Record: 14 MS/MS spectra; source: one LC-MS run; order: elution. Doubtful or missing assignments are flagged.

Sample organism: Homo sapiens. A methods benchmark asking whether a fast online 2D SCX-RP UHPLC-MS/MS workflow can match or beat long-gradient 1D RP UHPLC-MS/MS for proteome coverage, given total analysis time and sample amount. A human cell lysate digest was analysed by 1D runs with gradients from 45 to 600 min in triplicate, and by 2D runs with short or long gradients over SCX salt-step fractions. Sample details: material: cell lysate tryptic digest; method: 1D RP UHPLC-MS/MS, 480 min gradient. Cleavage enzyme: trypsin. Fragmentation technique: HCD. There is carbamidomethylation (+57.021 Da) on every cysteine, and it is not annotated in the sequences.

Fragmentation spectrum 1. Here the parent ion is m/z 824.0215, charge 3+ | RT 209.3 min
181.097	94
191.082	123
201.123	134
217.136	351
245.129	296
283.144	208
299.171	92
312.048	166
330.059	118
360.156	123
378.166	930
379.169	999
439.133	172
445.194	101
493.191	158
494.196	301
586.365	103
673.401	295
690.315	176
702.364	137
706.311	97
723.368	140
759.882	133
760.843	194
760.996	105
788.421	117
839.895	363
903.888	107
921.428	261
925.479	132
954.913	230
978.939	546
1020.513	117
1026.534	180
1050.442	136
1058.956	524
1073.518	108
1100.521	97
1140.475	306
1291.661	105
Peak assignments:
- y5, 586.365
- y6, 673.401
- y7, 788.421
- y8, 925.479
- y9, 1026.534
- y12²⁺, 702.364
- y13²⁺, 759.882
- y14²⁺, 839.895
- y15²⁺, 921.428
- y16²⁺, 978.939
- y17²⁺, 1058.956
- y17³⁺, 706.311
- y18²⁺, 1140.475
- b1, 191.082
- y17-NH3²⁺, 1050.442
Possible identities:
1) [Carbamyl]-FYCDYCDTYLTHDSPSVRK	very strong

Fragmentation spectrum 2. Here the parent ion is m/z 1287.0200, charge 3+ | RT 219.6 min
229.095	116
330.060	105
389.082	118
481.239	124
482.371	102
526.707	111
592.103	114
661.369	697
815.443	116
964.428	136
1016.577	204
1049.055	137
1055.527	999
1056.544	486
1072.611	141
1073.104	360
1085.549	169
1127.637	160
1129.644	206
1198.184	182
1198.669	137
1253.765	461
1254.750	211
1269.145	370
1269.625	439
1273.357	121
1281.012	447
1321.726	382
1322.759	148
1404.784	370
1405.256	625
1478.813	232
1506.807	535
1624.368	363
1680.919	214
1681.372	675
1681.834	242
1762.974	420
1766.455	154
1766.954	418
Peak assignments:
- y11, 1127.637
- y13, 1321.726
- y13²⁺, 661.369
- y19²⁺, 1016.577
- y20²⁺, 1073.104
- y21²⁺, 1129.644
- y22²⁺, 1198.184
- y27²⁺, 1405.256
- y28²⁺, 1478.813
- y31²⁺, 1624.368
- y32²⁺, 1681.372
- y34²⁺, 1766.455
- b3, 229.095
- b21²⁺, 1049.055
- b25²⁺, 1269.625
- b6-NH3, 481.239
- prec-H2O³⁺, 1281.012
- y34²⁺ isotope, 1766.954
Possible identities:
1) GGNVGINSFGFGGSNVHIILRPNTQ[Deamidated]PPPAPAPHATLPR	weak
2) GGNVGINSFGFGGSNVHIILRPN[Deamidated]TQPPPAPAPHATLPR	weak
The fragments leave the site open.

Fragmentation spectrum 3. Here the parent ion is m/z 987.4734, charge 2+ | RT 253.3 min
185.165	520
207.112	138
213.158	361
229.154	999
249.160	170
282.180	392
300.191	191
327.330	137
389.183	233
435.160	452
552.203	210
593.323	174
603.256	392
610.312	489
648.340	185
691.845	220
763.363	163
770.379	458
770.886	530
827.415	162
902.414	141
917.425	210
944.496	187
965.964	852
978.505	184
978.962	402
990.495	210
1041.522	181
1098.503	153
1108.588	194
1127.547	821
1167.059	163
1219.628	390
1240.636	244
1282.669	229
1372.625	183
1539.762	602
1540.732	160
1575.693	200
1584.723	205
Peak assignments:
- y5, 648.340
- y6, 763.363
- y8, 990.495
- y9, 1127.547
- y10, 1240.636
- y13, 1539.762
- y13²⁺, 770.379
- y14²⁺, 827.415
- b3, 435.160
- b5, 603.256
- prec-NH3²⁺, 978.962
- y13²⁺ isotope, 770.886
Possible identities:
1) [Carbamyl]-YNNPAMLHNIDQEMLK	very strong

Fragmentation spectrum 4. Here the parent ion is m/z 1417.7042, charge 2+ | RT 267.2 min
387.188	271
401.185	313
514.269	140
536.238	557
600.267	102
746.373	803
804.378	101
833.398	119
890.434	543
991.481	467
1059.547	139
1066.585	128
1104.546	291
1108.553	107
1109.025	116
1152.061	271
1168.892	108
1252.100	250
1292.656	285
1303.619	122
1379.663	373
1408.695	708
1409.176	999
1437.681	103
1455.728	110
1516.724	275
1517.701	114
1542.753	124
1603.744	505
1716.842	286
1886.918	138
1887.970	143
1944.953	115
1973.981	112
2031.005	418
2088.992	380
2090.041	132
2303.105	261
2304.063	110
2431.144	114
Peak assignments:
- y4, 536.238
- y6, 746.373
- y7, 833.398
- y8, 890.434
- y9, 991.481
- y10, 1104.546
- y12, 1292.656
- y13, 1379.663
- y14, 1516.724
- y15, 1603.744
- y16, 1716.842
- y18, 1886.918
- y19, 1973.981
- y20, 2031.005
- y22²⁺, 1108.553
- y23, 2303.105
- y23²⁺, 1152.061
- y25²⁺, 1252.100
- b8, 804.378
- b15, 1455.728
- b16, 1542.753
- b20, 1944.953
- b22, 2088.992
- y3-H2O, 387.188
- b4-H2O, 401.185
- b5-H2O, 514.269
- prec-H2O²⁺, 1408.695
- prec-NH3²⁺, 1409.176
- internal-PIMEE, 600.267
Possible identities:
1) SLMSISNAGSGLLSHSSTLTGSPIMEEK	very strong

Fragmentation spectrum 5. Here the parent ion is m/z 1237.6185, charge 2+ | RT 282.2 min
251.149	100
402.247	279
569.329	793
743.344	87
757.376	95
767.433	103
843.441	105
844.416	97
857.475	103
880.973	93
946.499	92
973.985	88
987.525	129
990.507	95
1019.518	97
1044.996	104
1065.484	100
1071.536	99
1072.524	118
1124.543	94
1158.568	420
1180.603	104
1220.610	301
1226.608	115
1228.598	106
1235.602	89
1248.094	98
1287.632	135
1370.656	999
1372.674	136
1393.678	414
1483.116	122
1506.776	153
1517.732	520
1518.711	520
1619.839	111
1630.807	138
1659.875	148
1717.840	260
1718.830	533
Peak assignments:
- y3, 402.247
- y9, 1071.536
- y10, 1158.568
- y12, 1370.656
- y13, 1517.732
- y14, 1630.807
- y15, 1717.840
- b8, 843.441
- prec-NH3²⁺, 1228.598
- y15 isotope, 1718.830
Possible identities:
1) LIAQACVSIFPDSGHFNVDNIR picked at isotope +1	moderate
2) LIAQ[Deamidated]ACVSIFPDSGHFNVDNIR	very weak
Either deamidation, or the instrument picked a heavier isotope.

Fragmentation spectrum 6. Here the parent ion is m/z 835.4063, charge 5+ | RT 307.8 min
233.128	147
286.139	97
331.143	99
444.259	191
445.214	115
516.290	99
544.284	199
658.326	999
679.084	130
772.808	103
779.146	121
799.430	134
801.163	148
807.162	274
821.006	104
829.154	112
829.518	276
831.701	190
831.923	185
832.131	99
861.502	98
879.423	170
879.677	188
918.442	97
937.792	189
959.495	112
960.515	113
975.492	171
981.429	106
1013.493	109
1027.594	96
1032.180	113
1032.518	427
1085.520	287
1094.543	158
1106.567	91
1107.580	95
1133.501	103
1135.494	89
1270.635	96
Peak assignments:
- y23³⁺, 937.792
- y24³⁺, 975.492
- y26³⁺, 1032.180
- y27³⁺, 1085.520
- b5, 445.214
- b6, 544.284
- b7, 658.326
- b9, 918.442
- b11, 1135.494
- a6, 516.290
- internal-GLD, 286.139
- internal-CGL, 331.143
- y26³⁺ isotope, 1032.518
Possible identities:
1) RSGSGVNPYCGLIEEAYGLDKIEFLQSHENQEIYQK picked at isotope +1	very weak
2) RSGSGVNPYCGLIEEAYGLDKIEFLQSHEN[Deamidated]QEIYQK	very weak
3) RSGSGVNPYCGLIEEAYGLDKIEFLQSHENQEIYQ[Deamidated]K	very weak
4) RSGSGVNPYCGLIEEAYGLDKIEFLQSHENQ[Deamidated]EIYQK	very weak

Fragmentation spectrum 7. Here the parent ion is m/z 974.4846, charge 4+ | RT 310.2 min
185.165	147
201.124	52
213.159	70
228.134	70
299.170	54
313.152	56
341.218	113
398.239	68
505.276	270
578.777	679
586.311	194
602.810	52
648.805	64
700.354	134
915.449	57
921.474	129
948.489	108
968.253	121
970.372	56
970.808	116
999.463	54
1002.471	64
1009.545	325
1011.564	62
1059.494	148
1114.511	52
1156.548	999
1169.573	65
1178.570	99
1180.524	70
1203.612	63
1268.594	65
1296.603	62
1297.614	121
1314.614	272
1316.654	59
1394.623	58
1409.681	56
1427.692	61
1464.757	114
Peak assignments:
- y4, 586.311
- y5, 700.354
- y7, 915.449
- y8, 1002.471
- y9, 1059.494
- y10, 1156.548
- y10²⁺, 578.777
- y12, 1314.614
- y13, 1427.692
- b2, 213.159
- b3, 341.218
- b4, 398.239
- y12-H2O, 1296.603
- y12-H2O²⁺, 648.805
- y13-H2O, 1409.681
- a2, 185.165
- internal-IS, 201.124
- internal-VQ, 228.134
- internal-QGI, 299.170
- internal-SQP, 313.152
- y12-H2O isotope, 1297.614
Possible identities:
1) LVQGISFSQPTCPDHMLLNSQLLGTPGSSQNPWQR picked at isotope +1	moderate
2) LVQGISFSQPTCPDHMLLN[Deamidated]SQLLGTPGSSQNPWQR	very weak

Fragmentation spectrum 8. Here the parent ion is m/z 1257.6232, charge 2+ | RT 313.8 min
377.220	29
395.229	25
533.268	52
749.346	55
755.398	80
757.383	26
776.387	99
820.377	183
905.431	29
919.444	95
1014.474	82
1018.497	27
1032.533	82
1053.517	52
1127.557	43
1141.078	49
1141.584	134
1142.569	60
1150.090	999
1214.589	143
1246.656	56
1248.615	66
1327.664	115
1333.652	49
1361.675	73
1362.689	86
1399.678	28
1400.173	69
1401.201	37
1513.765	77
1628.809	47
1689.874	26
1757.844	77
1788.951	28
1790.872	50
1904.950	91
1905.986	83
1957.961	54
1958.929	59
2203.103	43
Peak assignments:
- y4, 533.268
- y6, 749.346
- y7, 820.377
- y8, 919.444
- y9, 1032.533
- y11, 1246.656
- y12, 1361.675
- y15, 1689.874
- y17, 1904.950
- y21²⁺, 1150.090
- y21-H2O²⁺, 1141.078
- y21-NH3²⁺, 1141.584
- prec-NH3²⁺, 1248.615
- internal-PPSI, 395.229
- y12 isotope, 1362.689
Possible identities:
1) DVPPSINTTNIDTLLVATDQTER picked at isotope +1	strong

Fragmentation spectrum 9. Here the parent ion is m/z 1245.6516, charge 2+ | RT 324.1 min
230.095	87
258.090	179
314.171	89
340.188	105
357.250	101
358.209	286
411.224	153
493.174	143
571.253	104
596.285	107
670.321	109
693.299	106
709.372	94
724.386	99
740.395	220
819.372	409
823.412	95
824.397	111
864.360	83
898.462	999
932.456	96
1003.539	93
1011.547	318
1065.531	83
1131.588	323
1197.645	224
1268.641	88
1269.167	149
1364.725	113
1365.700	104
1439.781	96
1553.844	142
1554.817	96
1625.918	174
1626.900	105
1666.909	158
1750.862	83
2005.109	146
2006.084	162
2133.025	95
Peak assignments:
- y3, 357.250
- y8, 898.462
- y9, 1011.547
- y11, 1197.645
- y13, 1439.781
- y19, 2006.084
- y19²⁺, 1003.539
- b8, 823.412
- b7-NH3, 693.299
- internal-EPL, 340.188
- internal-PCPAGI, 596.285
Possible identities:
1) LNPCPAGIIDQ[Deamidated]LSVIPNSNEPLK	weak
2) LN[Deamidated]PCPAGIIDQLSVIPNSNEPLK	very weak
The fragments leave the site open.

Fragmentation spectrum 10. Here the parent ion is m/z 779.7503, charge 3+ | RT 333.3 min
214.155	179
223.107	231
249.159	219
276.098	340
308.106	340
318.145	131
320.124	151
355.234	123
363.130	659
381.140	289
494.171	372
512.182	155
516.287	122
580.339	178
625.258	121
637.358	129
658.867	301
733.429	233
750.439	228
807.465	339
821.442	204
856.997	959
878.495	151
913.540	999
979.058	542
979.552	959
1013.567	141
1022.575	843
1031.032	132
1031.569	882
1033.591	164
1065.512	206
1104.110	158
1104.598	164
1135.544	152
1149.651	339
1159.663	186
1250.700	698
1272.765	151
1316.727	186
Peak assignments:
- y8, 821.442
- y10, 1031.569
- y10²⁺, 516.287
- y11, 1159.663
- y11²⁺, 580.339
- y12, 1272.765
- y14²⁺, 750.439
- y15²⁺, 807.465
- y16²⁺, 856.997
- y17²⁺, 913.540
- y18²⁺, 979.058
- y19²⁺, 1022.575
- y20²⁺, 1104.110
- b3, 381.140
- b4, 512.182
- b5, 625.258
- b9, 1065.512
- y10-H2O, 1013.567
- b2-H2O, 276.098
- b3-H2O, 363.130
- b4-H2O, 494.171
- y18²⁺ isotope, 979.552
Possible identities:
1) [Carbamyl]-SYSMIVNNLLKPISVEGSSKK	very strong

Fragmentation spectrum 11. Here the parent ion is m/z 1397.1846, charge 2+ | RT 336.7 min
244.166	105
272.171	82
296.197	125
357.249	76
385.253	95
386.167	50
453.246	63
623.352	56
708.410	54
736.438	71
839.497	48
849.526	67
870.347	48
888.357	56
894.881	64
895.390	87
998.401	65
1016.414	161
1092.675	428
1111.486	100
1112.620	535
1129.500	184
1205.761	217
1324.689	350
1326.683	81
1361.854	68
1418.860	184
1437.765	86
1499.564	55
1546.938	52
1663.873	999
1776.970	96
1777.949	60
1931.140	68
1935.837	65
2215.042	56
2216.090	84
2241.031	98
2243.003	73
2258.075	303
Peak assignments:
- y2, 272.171
- y3, 385.253
- y10, 1112.620
- y12, 1324.689
- y13, 1437.765
- y15, 1663.873
- y16, 1776.970
- b8, 888.357
- b9, 1016.414
- b10, 1129.500
- b8-H2O, 870.347
- b9-H2O, 998.401
- b10-H2O, 1111.486
- internal-QEQ, 386.167
Possible identities:
1) VTEDGEQEQIPELPDPSLEMGILPR picked at isotope +1	strong

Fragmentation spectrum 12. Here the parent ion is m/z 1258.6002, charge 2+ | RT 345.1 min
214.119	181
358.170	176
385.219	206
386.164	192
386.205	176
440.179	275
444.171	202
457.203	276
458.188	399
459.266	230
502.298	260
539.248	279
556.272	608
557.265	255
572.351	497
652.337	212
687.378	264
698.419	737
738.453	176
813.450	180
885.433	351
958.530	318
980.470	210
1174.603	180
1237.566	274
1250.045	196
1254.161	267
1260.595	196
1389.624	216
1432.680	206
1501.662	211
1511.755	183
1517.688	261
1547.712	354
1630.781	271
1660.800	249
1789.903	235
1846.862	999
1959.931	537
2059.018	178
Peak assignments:
- y4, 459.266
- y5, 572.351
- y6, 687.378
- y9, 958.530
- y11, 1174.603
- y13, 1432.680
- y14, 1547.712
- y15, 1660.800
- y17, 1846.862
- y18, 1959.931
- y18²⁺, 980.470
- y19, 2059.018
- b4, 386.164
- b5, 457.203
- b6, 556.272
- y3-NH3, 385.219
- b5-NH3, 440.179
- b6-NH3, 539.248
- a4, 358.170
- internal-NV, 214.119
Possible identities:
1) GDNVAVIGEIDEETDSALDLGNIR picked at isotope +1	moderate
2) GDN[Deamidated]VAVIGEIDEETDSALDLGNIR	very weak
Either deamidation, or the instrument picked a heavier isotope.

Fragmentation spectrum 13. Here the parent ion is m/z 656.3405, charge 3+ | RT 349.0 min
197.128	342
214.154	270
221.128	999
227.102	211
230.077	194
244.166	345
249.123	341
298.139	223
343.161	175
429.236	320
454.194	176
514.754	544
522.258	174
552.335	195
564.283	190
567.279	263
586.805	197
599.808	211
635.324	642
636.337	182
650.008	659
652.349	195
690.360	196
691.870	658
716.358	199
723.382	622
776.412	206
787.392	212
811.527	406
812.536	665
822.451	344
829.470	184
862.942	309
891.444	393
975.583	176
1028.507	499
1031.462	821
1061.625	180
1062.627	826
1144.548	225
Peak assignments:
- y7, 776.412
- y8, 891.444
- y9, 1028.507
- y9²⁺, 514.754
- y10²⁺, 564.283
- y11²⁺, 599.808
- y12²⁺, 635.324
- y13²⁺, 691.870
- y16²⁺, 862.942
- b4-H2O, 454.194
- b5-H2O, 567.279
- b8-H2O, 822.451
- internal-LDN, 343.161
Possible identities:
1) Q[Deamidated]LDNILAAVHDVLNESSK	moderate
2) QLDNILAAVHDVLNESSK picked at isotope +1	very weak
3) QLDN[Deamidated]ILAAVHDVLNESSK	very weak

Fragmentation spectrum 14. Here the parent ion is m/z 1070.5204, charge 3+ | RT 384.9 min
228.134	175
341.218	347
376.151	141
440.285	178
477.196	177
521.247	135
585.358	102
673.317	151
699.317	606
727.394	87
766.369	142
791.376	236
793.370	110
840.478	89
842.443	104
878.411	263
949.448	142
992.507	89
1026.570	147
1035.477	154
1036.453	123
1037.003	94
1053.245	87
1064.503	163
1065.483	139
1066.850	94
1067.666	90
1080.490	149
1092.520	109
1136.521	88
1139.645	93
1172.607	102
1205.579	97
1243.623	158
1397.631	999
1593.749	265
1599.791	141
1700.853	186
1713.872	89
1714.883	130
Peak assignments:
- y4, 521.247
- y8, 949.448
- y9, 1080.490
- y12, 1397.631
- y12²⁺, 699.317
- y14, 1593.749
- y18²⁺, 1035.477
- b7, 842.443
- b9, 1026.570
- b10, 1139.645
- internal-QV, 228.134
- internal-PYD, 376.151
- internal-QVVL, 440.285
- internal-PYDT, 477.196
- internal-PYDTPV, 673.317
Possible identities:
1) WIDTQVVLALPYDTPVPGYMNNTVNTMR picked at isotope +1	strong